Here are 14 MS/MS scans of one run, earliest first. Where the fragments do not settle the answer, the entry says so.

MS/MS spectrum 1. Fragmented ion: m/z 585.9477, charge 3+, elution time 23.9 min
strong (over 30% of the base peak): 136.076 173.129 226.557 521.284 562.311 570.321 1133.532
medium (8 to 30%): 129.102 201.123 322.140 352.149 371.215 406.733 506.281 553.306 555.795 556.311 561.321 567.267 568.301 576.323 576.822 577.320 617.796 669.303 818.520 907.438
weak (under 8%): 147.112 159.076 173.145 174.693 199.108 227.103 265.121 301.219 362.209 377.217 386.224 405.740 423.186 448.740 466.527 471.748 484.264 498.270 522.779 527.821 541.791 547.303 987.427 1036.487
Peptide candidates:
1. SLTGYTPETDESGKE[+14.0157]K	0.20
2. SLTGYTPETDESGK[+14.0157]EK	0.10
3. none of these	0.70
The peaks do not settle the modification site.
Precursor neutral mass: 1754.821 Da
Identified fragments (top candidate): 173.129 is a2; 562.311 is y5; 1133.532 is y10; 136.076 is imm(Y); 201.123 is b2; 567.267 is y10²⁺; 617.796 is y11²⁺; 907.438 is y8; 129.102 is y1-H2O; 322.140 is internal TGY; 147.112 is y1; 1036.487 is y9; 423.186 is internal TGYT

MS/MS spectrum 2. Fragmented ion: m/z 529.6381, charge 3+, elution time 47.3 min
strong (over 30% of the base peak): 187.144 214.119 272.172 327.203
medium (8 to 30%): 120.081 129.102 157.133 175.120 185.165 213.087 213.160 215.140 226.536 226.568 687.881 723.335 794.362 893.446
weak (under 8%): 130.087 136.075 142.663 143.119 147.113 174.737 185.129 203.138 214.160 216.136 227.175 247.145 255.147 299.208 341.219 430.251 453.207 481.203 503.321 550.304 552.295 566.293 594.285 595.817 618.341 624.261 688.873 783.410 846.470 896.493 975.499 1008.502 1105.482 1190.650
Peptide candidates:
1. VLALSKEEVDVASVK	0.98
Chemical formula: C70H123N17O24 | Monoisotopic mass: 1585.8927 Da | Precursor error: -0.1 ppm | Explained intensity: 18% | Bond coverage: 8 of 14 | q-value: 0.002 | Precursor neutral mass: 1585.892 Da | Specificity: one end was not made by the enzyme
Identified fragments: 185.165 is a2; 129.102 is y1-H2O; 213.160 is b2; 687.881 is y13²⁺; 975.499 is y9; 846.470 is y8; 147.113 is y1; 595.817 is y11²⁺; 130.087 is y1-NH3; 552.295 is y10²⁺; 503.321 is y5; 618.341 is y6

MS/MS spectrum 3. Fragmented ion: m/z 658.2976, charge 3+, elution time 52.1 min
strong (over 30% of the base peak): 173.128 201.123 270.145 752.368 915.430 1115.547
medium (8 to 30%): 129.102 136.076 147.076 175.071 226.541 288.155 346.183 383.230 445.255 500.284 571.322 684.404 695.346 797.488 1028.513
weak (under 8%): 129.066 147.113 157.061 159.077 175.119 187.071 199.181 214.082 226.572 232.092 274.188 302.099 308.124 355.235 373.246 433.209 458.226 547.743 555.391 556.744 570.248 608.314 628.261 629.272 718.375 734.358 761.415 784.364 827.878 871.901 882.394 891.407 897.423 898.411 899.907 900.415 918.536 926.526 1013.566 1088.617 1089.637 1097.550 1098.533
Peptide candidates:
1. SSGSSGPSGATIIDIEQNSK, carrying a calcium ion in place of two protons (+37.947 Da) at an undetermined site	0.40
2. none of these	0.60
Precursor neutral mass: 1971.871 Da
Identified fragments: 129.102 is y1-H2O; 147.076 is a2; 175.071 is b2; 784.364 is y15²⁺; 900.415 is y18²⁺+i; 214.082 is b3-H2O; 147.113 is y1; 827.878 is y16²⁺; 899.907 is y18²⁺; 891.407 is y18-NH3²⁺; 718.375 is y6; 232.092 is b3; 157.061 is b2-H2O

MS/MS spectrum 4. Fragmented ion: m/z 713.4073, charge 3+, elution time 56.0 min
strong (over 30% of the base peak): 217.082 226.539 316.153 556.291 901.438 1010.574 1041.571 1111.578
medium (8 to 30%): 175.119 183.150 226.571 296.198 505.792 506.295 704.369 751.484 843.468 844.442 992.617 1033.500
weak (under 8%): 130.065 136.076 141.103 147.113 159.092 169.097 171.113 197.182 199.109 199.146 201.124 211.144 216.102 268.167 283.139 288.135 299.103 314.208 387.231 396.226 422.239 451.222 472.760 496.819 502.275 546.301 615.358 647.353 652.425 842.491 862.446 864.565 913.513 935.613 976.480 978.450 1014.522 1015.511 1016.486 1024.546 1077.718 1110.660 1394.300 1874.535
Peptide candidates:
1. SAR[+14.0157]PIIVIAGIGNGTGTGAATAR	0.80
2. none of these	0.20
Precursor neutral mass: 2137.200 Da
Identified fragments: 992.617 is b10; 175.119 is y1; 1033.500 is y12; 751.484 is b7; 704.369 is y8; 844.442 is y10-H2O; 976.480 is y11; 546.301 is y6; 652.425 is b6; 864.565 is b8; 1015.511 is y12-H2O; 1016.486 is y12-NH3; 862.446 is y10; 647.353 is y7; 496.819 is b10²⁺; 935.613 is b9

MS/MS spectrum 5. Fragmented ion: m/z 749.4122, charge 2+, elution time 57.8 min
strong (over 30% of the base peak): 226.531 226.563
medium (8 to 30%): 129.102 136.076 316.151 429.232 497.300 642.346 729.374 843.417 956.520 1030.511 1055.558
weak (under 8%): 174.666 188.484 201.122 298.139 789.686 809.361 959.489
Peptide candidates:
1. LSDLLLNSPSAPE[+14.0157]K	0.80
2. none of these	0.20
Precursor neutral mass: 1496.810 Da
Identified fragments: 316.151 is b3; 642.346 is y6; 129.102 is y1-H2O; 729.374 is y7; 429.232 is b4; 843.417 is y8; 298.139 is b3-H2O; 201.122 is b2

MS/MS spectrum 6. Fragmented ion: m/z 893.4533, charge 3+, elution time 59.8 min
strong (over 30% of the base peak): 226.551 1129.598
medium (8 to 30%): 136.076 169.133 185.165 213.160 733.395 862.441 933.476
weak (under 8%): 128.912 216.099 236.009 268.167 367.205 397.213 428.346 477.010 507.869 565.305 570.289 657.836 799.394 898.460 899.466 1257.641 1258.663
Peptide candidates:
1. VIASQDNAVYTTSAGAPVAEPYAVQR	0.90
Chemical formula: C117H184N32O40 | Monoisotopic mass: 2677.3348 Da | Precursor error: +1.2 ppm | Explained intensity: 54% | Bond coverage: 7 of 25 | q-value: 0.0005 | Precursor neutral mass: 2677.338 Da | Specificity: one end was not made by the enzyme
Identified fragments: 1129.598 is y10; 733.395 is y6; 185.165 is a2; 933.476 is y8; 213.160 is b2; 136.076 is imm(Y); 862.441 is y7; 899.466 is b9+i; 898.460 is b9; 216.099 is internal SQ; 799.394 is b8; 565.305 is y10²⁺; 268.167 is internal APV; 367.205 is y6²⁺

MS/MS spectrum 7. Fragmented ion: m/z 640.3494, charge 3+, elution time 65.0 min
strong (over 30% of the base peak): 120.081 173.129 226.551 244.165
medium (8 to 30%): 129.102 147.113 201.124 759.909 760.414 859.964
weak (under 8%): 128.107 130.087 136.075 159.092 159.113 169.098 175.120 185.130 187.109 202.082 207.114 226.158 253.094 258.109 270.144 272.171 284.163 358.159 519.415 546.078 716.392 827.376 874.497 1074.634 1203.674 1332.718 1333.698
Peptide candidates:
1. TVTVSVEESLSKDLAGGVK	0.90
Chemical formula: C82H143N21O31 | Monoisotopic mass: 1918.0259 Da | Precursor error: +0.3 ppm | Explained intensity: 42% | Bond coverage: 7 of 18 | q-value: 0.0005 | Precursor neutral mass: 1918.026 Da | Specificity: one end was not made by the enzyme
Identified fragments: 173.129 is a2; 129.102 is y1-H2O; 201.124 is b2; 760.414 is y15²⁺+i; 147.113 is y1; 759.909 is y15²⁺; 859.964 is y17²⁺; 1332.718 is y13; 874.497 is y9; 1074.634 is y11; 130.087 is y1-NH3; 284.163 is b3-H2O; 1203.674 is y12; 716.392 is b7

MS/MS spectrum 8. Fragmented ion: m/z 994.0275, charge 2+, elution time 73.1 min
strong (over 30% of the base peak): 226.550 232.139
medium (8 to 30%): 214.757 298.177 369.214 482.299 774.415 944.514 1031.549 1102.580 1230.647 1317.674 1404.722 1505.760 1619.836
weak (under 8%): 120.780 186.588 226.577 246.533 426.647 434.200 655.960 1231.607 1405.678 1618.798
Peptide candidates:
1. SPLALTSSGAASGIQVLSN[+0.9840]GR	0.98
Chemical formula: C83H143N25O31 | Monoisotopic mass: 1986.0382 Da | Precursor error: +1.1 ppm | Explained intensity: 52% | Bond coverage: 12 of 20 | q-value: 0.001 | Precursor neutral mass: 1986.040 Da
Identified fragments: 232.139 is y2; 369.214 is b4; 298.177 is b3; 1505.760 is y16; 1404.722 is y15; 1031.549 is y10; 1230.647 is y13; 482.299 is b5; 1317.674 is y14; 1102.580 is y11; 944.514 is y9; 774.415 is y7; 434.200 is y4

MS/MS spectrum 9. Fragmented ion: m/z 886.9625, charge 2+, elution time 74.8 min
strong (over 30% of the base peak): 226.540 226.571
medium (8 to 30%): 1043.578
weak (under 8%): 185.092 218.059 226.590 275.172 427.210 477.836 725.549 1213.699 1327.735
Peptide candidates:
1. SPNFGGGLPTEVSAAIGAK	0.90
Chemical formula: C78H125N21O26 | Monoisotopic mass: 1771.9105 Da | Precursor error: -0.0 ppm | Explained intensity: 21% | Bond coverage: 5 of 18 | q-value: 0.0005 | Precursor neutral mass: 1771.910 Da | Specificity: one end was not made by the enzyme
Identified fragments: 1043.578 is y11; 185.092 is b2; 1327.735 is y15; 275.172 is y3; 1213.699 is y13

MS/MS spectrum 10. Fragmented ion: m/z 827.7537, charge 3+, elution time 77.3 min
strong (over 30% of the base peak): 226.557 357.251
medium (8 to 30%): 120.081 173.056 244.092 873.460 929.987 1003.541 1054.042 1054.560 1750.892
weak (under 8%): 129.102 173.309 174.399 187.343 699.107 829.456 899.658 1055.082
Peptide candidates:
1. DGAMTFISQGARPN[+0.9840]YQSSLVPLK	0.35
2. DGAMTFISQGARPNYQ[+0.9840]SSLVPLK	0.25
3. DGAMTFISQ[+0.9840]GARPNYQSSLVPLK	0.20
4. none of these	0.20
The peaks do not settle the modification site.
Precursor neutral mass: 2480.239 Da
Identified fragments (top candidate): 357.251 is y3; 244.092 is b3; 173.056 is b2; 120.081 is imm(F); 929.987 is y17²⁺; 1003.541 is y18²⁺; 873.460 is y16²⁺; 1054.042 is y19²⁺; 129.102 is y1-H2O

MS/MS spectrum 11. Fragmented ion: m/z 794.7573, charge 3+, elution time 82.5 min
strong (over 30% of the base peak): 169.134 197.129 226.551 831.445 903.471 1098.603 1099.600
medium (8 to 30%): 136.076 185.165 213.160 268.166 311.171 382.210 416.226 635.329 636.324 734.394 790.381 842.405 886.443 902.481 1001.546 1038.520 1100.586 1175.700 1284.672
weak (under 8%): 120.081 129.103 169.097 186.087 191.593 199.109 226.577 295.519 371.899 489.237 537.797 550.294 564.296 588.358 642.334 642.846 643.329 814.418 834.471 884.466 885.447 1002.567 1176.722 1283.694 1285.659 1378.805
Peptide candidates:
1. LGVNYN[+0.9840]QLPVNAPVAPVANFQR	0.35
2. LGVN[+0.9840]YNQLPVNAPVAPVANFQR	0.30
3. LGVNYNQ[+0.9840]LPVNAPVAPVANFQR	0.20
4. none of these	0.15
The peaks do not settle the modification site.
Precursor neutral mass: 2381.250 Da
Identified fragments (top candidate): 831.445 is y7; 903.471 is b8; 1099.600 is y10+i; 1098.603 is y10; 902.481 is y8; 268.166 is internal APV; 136.076 is imm(Y); 311.171 is internal PVN; 382.210 is internal PVNA; 635.329 is y5; 886.443 is b8-NH3; 416.226 is y7²⁺; 734.394 is y6; 1284.672 is b12; 1001.546 is y9; 790.381 is b7; 642.334 is y12²⁺; 1283.694 is y12; 885.447 is b8-H2O; 814.418 is y7-NH3; 564.296 is y4; 120.081 is imm(F)

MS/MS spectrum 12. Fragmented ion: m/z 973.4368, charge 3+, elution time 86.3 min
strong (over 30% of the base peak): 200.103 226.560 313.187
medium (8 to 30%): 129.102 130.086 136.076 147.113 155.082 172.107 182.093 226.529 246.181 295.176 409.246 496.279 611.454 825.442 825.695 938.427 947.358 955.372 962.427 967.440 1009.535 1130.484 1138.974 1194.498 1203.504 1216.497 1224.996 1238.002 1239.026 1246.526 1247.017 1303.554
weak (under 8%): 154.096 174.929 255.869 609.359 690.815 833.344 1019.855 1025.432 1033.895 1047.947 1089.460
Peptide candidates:
1. QAILSETGGGETTSC[+57.0215]YTDLASELSYVK plus a calcium ion in place of two protons (+37.947 Da), site not determined	0.40
2. none of these	0.60
Precursor neutral mass: 2917.289 Da
Identified fragments: 200.103 is b2; 313.187 is b3; 136.076 is imm(Y); 147.113 is y1; 1247.017 is y23²⁺; 246.181 is y2; 1138.974 is y21²⁺; 1238.002 is y23-H2O²⁺; 182.093 is b2-H2O; 496.279 is y4; 130.086 is y1-NH3; 967.440 is precursor-H2O³⁺; 172.107 is a2; 409.246 is y3; 1303.554 is y24²⁺; 1203.504 is y22²⁺; 295.176 is b3-H2O; 129.102 is y1-H2O; 1194.498 is y22-H2O²⁺; 825.442 is y7; 609.359 is y5

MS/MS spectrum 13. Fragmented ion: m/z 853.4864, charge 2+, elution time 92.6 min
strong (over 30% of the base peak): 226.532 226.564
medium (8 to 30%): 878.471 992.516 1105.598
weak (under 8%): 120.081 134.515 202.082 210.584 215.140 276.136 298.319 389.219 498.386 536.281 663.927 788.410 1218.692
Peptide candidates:
1. LVFQLLNGAITPYTR	0.90
Chemical formula: C80H128N20O21 | Monoisotopic mass: 1704.9563 Da | Precursor error: +1.1 ppm | Explained intensity: 23% | Bond coverage: 5 of 14 | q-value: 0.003 | Precursor neutral mass: 1704.958 Da
Identified fragments: 992.516 is y9; 1105.598 is y10; 878.471 is y8; 536.281 is y4; 120.081 is imm(F); 1218.692 is y11; 389.219 is internal FQL

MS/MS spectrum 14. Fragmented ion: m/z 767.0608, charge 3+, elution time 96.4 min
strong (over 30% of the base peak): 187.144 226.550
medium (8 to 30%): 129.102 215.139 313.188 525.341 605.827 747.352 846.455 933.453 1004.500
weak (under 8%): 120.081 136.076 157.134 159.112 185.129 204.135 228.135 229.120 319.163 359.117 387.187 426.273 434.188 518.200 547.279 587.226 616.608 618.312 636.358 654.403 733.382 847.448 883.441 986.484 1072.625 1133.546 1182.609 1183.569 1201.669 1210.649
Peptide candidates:
1. LAQLVEDNIDALASVEALDN[+0.9840]GK	0.99
Chemical formula: C98H163N25O38 | Monoisotopic mass: 2298.1591 Da | Precursor error: +0.6 ppm | Explained intensity: 34% | Bond coverage: 13 of 21 | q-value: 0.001 | Precursor neutral mass: 2298.161 Da
Identified fragments: 1004.500 is y10; 747.352 is y7; 313.188 is b3; 933.453 is y9; 129.102 is y1-H2O; 525.341 is b5; 185.129 is b2; 426.273 is b4; 434.188 is y4; 547.279 is y5; 204.135 is y2; 319.163 is y3; 618.312 is y6; 986.484 is y10-H2O; 1182.609 is b11; 157.134 is a2; 387.187 is internal ASVE

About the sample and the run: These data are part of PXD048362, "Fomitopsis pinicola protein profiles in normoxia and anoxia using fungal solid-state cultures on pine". Taxon: Fomitopsis pinicola. Shotgun proteomics compared the brown-rot fungus Fomitopsis pinicola grown in solid-state culture on pine wood under normoxia (air) and anoxia (nitrogen). The aim was to characterise the molecular changes, including wood-degrading enzymes, induced by each atmosphere. Digestion: trypsin. These spectra were measured on Orbitrap Exploris 480.